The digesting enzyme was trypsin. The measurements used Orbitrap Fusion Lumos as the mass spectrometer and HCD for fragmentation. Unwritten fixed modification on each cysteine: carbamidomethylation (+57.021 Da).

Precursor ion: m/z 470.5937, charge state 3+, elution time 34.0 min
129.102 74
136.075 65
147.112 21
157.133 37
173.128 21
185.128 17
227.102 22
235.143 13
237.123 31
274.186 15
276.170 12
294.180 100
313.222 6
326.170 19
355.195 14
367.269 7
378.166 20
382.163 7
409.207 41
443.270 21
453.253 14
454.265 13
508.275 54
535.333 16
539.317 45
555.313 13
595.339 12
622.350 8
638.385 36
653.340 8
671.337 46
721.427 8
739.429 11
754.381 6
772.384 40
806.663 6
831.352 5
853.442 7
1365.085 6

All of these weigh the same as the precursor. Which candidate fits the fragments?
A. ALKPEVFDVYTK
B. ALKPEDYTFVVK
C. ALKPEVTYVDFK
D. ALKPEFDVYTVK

C.

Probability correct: 99%
Assignments: 294.180: y_2+, 129.102: y_1-H2O+, 136.075: Imm-Y, 508.275: y_4+, 671.337: y_5+, 539.317: b_5+, 409.207: y_3+, 772.384: y_6+, 157.133: a_2+, 638.385: b_6+, 227.102: PE internal, 147.112: y_1+, 378.166: YVD internal, 326.170: PEV internal, 185.128: b_2+, 355.195: KPE internal, 454.265: KPEV internal, 276.170: y_2-H2O+, 739.429: b_7+, 721.427: b_7-H2O+, 853.442: y_7-H2O+, 313.222: b_3+, 754.381: y_6-H2O+